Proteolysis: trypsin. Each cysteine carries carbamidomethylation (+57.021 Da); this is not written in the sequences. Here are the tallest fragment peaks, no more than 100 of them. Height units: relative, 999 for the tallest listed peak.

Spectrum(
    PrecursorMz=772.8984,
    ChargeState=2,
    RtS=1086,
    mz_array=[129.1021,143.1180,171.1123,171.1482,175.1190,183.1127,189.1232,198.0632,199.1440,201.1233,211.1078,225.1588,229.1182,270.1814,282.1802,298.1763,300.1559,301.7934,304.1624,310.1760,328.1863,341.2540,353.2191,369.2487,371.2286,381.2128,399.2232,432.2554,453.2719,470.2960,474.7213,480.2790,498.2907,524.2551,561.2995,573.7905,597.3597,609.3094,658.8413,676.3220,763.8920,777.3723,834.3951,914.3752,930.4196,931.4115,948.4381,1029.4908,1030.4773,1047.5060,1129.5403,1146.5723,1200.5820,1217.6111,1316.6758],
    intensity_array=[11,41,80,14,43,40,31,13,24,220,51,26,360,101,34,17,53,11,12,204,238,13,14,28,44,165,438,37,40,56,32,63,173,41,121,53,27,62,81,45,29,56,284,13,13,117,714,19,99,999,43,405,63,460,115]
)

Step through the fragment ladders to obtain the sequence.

The precursor sits at m/z 772.8984 with charge 2+, so the neutral mass is 1543.782 Da.

y ladder, starting at 19.018 for water plus a proton, read from the C-terminus:
y1 175.1190: +156.1012 = R
y2 304.1624: +129.0434 = E
y3 432.2554: +128.0930 = K
y4 561.2995: +129.0441 = E
y5 676.3220: +115.0225 = D
y6 777.3723: +101.0503 = T
y7 834.3951: +57.0228 = G
y8 948.4381: +114.0430 = N
y9 1047.5060: +99.0679 = V
y10 1146.5723: +99.0663 = V
y11 1217.6111: +71.0388 = A
y12 1316.6758: +99.0647 = V
Spacing between the final y ion and MH+: 228.11 = a gap, perhaps D + L/I, or E + V

b ladder from the N-terminus, baseline proton = 1.007:
b2 229.1182: +228.1109 = a gap, perhaps D + L/I, or E + V, or M + P
b3 328.1863: +99.0681 = V
b4 399.2232: +71.0369 = A
b5 498.2907: +99.0675 = V
b6 597.3597: +99.0690 = V

Result: <gap 228.1109>VAVVNGTDEKER, incomplete where a mass is shown.

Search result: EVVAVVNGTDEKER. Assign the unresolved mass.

228.1109 = EV (calculated 228.111)
Peptide mass: 1543.784 Da (calculated).

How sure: 99%
Identified fragments:
143.1180: VA-CO internal
171.1123: VA internal
171.1482: VV-CO internal
175.1190: y1
199.1440: VV internal
201.1233: a2
211.1078: b2-H2O
229.1182: b2
270.1814: VVA internal
304.1624: y2
310.1760: b3-H2O
328.1863: b3
369.2487: VVAV internal
371.2286: a4
381.2128: b4-H2O
399.2232: b4
432.2554: y3
470.2960: a5
474.7213: y8^2
480.2790: b5-H2O
498.2907: b5
524.2551: y9^2
561.2995: y4
573.7905: y10^2
597.3597: b6
609.3094: y11^2
658.8413: y12^2
676.3220: y5
763.8920: precursor-H2O^2
777.3723: y6
834.3951: y7
930.4196: y8-H2O
931.4115: y8-NH3
948.4381: y8
1029.4908: y9-H2O
1030.4773: y9-NH3
1047.5060: y9
1129.5403: y10-NH3
1146.5723: y10
1200.5820: y11-NH3
1217.6111: y11
1316.6758: y12